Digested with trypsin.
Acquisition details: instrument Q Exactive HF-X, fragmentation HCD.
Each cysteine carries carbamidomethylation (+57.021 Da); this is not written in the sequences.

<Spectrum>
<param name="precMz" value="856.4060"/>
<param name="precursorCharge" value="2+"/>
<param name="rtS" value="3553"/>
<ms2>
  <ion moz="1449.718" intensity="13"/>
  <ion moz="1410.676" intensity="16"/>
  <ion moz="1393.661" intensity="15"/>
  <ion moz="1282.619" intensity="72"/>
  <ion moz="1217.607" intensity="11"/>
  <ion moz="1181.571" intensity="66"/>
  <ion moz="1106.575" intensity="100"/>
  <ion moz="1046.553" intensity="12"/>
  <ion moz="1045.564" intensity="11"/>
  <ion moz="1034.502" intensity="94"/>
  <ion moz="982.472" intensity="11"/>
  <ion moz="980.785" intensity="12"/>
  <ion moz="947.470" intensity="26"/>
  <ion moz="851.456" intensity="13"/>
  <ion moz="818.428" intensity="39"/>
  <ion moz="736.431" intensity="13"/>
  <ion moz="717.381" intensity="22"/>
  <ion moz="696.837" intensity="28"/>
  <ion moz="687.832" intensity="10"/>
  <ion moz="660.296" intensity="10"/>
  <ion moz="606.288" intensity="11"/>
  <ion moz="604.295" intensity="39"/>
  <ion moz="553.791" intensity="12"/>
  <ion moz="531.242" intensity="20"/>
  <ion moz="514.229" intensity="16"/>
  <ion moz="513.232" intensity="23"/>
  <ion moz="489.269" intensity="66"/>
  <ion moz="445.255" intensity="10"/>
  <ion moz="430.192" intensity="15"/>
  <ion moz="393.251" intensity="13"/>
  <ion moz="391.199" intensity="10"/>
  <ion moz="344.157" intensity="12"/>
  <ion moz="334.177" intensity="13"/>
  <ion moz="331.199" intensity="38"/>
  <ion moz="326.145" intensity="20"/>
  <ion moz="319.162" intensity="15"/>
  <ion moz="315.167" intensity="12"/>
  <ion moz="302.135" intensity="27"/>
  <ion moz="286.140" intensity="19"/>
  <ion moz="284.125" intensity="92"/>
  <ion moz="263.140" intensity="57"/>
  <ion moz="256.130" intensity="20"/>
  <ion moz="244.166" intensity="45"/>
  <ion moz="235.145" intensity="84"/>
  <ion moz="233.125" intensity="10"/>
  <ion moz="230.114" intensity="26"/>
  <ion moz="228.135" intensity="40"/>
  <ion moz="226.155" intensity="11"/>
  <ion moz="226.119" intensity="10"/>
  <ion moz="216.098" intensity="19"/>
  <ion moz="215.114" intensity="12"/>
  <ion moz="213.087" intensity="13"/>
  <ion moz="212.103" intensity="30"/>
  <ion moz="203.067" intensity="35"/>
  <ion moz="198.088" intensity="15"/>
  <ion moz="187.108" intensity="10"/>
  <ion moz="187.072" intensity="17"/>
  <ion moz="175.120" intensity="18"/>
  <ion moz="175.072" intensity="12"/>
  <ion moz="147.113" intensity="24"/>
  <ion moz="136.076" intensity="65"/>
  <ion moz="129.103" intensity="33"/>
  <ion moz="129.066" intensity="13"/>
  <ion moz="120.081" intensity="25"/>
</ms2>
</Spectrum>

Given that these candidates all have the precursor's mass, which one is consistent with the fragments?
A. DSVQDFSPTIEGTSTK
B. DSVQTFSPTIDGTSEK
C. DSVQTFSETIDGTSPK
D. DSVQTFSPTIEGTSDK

C; DSVQTFSETIDGTSPK.

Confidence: near certain
Fragment assignments:
immonium F 120.081
y1-18 129.103
y1 147.113
a2 175.072
internal SV 187.108
b2 203.067
internal QT-18 212.103
y2-18 226.155
internal VQ 228.135
internal QT 230.114
y2 244.166
b3-18 284.125
internal IDG 286.140
b3 302.135
internal SVQ 315.167
y3 331.199
b4 430.192
y5 489.269
b5-18 513.232
b5 531.242
y6 604.295
b6-18 660.296
y13-18^2 696.837
y7 717.381
y8 818.428
y9 947.470
y10 1034.502
y11 1181.571
y12 1282.619
y13-17 1393.661
y13 1410.676
Likely also present: YVAGSQPSADETLFVK/2 at m/z 856.43, with b2 263.140, b3 334.177, b4 391.199, y3 393.251, b6 606.288, y7 851.456, y10 1106.575, y14 1449.718